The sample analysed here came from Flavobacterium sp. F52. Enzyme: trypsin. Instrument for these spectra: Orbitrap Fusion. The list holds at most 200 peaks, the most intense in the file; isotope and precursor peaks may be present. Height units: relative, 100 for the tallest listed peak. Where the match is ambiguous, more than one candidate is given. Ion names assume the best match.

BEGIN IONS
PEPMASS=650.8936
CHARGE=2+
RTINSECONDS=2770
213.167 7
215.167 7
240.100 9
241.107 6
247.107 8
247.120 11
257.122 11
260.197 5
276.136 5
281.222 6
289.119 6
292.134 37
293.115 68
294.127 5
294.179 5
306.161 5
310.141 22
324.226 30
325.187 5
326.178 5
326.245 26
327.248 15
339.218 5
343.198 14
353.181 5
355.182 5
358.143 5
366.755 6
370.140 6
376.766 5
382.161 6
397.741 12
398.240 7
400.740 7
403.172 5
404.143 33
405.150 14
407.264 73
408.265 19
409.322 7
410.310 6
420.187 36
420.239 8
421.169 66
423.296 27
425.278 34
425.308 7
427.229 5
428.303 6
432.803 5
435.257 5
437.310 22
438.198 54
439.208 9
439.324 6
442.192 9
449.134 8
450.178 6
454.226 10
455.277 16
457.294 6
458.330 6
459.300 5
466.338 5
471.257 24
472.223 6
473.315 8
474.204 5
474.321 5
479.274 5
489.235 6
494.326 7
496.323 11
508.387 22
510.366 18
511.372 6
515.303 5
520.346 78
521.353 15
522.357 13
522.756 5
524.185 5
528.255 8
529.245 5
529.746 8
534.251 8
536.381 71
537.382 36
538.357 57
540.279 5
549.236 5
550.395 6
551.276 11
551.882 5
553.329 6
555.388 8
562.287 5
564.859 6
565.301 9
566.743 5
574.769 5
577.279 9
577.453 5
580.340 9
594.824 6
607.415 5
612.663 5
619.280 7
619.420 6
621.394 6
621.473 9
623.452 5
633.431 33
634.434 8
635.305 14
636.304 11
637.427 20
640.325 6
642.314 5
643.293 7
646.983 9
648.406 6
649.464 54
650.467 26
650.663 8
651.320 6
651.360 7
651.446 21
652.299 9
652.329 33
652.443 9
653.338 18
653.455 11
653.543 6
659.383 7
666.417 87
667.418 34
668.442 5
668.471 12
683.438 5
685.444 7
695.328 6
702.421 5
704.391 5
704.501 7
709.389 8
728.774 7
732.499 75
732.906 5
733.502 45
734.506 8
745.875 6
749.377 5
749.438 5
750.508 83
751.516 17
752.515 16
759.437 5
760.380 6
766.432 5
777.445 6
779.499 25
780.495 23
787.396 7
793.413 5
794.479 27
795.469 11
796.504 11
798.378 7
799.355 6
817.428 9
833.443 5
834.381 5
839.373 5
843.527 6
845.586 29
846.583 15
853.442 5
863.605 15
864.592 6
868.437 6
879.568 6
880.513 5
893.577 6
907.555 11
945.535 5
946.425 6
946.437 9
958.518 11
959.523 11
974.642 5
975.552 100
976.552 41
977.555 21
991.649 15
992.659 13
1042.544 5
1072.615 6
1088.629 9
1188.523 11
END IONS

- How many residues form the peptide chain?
  11 residues in total.

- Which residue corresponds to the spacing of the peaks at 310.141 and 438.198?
  Gap of 128.057 observed, consistent with residue mass 128.059 for glutamine (Q).

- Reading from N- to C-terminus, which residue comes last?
  Y, tyrosine.

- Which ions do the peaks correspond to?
  310.141,y2+
438.198,y3+
551.276,y4+
975.552,y8+
1088.629,y9+
326.245,b3+
423.296,b4+
536.381,b5+
750.508,b7+
863.605,b8+
991.649,b9+
293.115,y2-NH3+
420.187,y3-H2O+
421.169,y3-NH3+
534.251,y4-NH3+
635.305,y5-NH3+
958.518,y8-NH3+
732.499,b7-H2O+
845.586,b8-H2O+
974.642,b9-NH3+
508.387,a5+
324.226,int LPL
325.187,int TIQ-H2O
343.198,int TIQ
425.278,int PLLT
437.310,int LPLL
471.257,int TIQQ
538.357,int PLLTI
666.417,int PLLTIQ
537.382,b5+ 13C
636.304,y5-NH3+ 13C
667.418,int PLLTIQ 13C
733.502,b7-H2O+ 13C
734.506,b7-H2O+ 13C2
751.516,b7+ 13C
752.515,b7+ 13C2
846.583,b8-H2O+ 13C
959.523,y8-NH3+ 13C
976.552,y8+ 13C
977.555,y8+ 13C2
992.659,b9+ 13C

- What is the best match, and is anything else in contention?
  1. IVLPLLTIQQY 99%

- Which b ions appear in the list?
  b3, b4, b5, b7, b8 and b9.

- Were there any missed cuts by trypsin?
  No.